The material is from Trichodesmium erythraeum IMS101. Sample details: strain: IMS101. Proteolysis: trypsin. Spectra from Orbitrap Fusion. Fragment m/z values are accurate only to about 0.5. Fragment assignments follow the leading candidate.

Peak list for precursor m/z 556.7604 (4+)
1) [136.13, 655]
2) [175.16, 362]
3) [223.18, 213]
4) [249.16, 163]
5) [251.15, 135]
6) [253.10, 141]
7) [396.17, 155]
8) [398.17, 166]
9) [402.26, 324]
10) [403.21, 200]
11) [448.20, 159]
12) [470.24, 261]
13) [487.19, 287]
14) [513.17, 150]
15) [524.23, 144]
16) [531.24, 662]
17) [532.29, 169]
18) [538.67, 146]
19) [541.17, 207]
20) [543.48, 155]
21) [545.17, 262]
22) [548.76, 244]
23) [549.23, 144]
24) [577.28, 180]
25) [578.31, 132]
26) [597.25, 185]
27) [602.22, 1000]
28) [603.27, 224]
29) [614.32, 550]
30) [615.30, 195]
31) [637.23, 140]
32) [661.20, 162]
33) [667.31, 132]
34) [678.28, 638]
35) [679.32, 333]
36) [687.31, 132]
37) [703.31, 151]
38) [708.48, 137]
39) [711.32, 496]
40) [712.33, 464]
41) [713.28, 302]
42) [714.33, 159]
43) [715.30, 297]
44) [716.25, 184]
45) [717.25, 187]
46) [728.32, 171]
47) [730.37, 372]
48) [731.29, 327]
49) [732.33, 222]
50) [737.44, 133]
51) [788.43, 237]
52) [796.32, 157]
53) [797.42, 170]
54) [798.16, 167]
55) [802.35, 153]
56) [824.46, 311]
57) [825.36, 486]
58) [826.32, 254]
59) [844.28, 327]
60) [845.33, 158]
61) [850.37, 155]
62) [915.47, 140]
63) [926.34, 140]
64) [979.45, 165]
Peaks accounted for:
* 136.13 = imm. Y
* 175.16 = y(1)
* 253.10 = b(2)
* 396.17 = y(6)(2+)
* 398.17 = b(3)-H2O
* 402.26 = y(3)
* 531.24 = y(4)
* 532.29 = y(4)+i
* 545.17 = b(4)
* 602.22 = b(5)
* 603.27 = b(5)+i
* 614.32 = b(11)-H2O(2+)
* 678.28 = y(5)
* 679.32 = y(5)+i
* 687.31 = a(6)
* 708.48 = b(13)-H2O(2+)
* 715.30 = b(6)
* 717.25 = b(13)(2+)
* 844.28 = b(7)
* 845.33 = b(7)+i
* 979.45 = y(8)
Possible identities:
#1 HDYEGIESDKASTLM(ox)ENLR 99%
Modified residues: oxidation on M15 | Theoretical neutral mass: 2223.0114 Da | Matched intensity: 44% | Cleavages seen: 11 of 18 | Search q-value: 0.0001 | Protein match: phosphoglucomutase (alpha-D-glucose-1,6-bisphosphate-dependent) (Tery_1084, Q116X2) | Location: 416-434 | Precursor neutral mass: 2223.012 Da | Stretches of unproven order: H1-D2, Y3-E4, S8-A11, S12-T13, N17-L18